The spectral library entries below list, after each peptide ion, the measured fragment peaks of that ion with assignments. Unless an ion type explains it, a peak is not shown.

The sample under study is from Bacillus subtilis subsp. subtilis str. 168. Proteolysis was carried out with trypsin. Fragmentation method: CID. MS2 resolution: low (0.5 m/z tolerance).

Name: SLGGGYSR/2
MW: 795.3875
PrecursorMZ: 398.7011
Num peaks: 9
173.07 31 a2
201.07 22 b2
389.56 17 parent-H2O++
464.19 3 y4-H2O
482.21 3 y4
517.34 3 b6-H2O
539.28 4 y5
596.28 100 y6
597.24 1 y6 13C
Estimated probability: 99%

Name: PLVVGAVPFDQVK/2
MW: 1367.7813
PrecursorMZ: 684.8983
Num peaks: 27
211.15 7 b2
310.25 16 b3
367.32 2 y6++
381.28 10 a4
409.29 19 b4
438.43 4 a5
466.34 6 b5
519.44 2 b6-H2O
537.33 23 b6
538.15 4 b6 13C
608.53 5 a7
636.49 48 y5 or b7
733.46 100 y6
734.54 6 y6 13C
832.66 18 y7
833.64 4 y7 13C
886.52 4 y8-NH3
903.62 21 y8
904.71 2 y8 13C
960.61 81 y9
961.59 6 y9 13C
995.71 4 b10
1059.66 41 y10
1060.64 5 y10 13C
1158.75 16 y11
1159.84 2 y11 13C
1222.76 3 b12
Estimated probability: 99%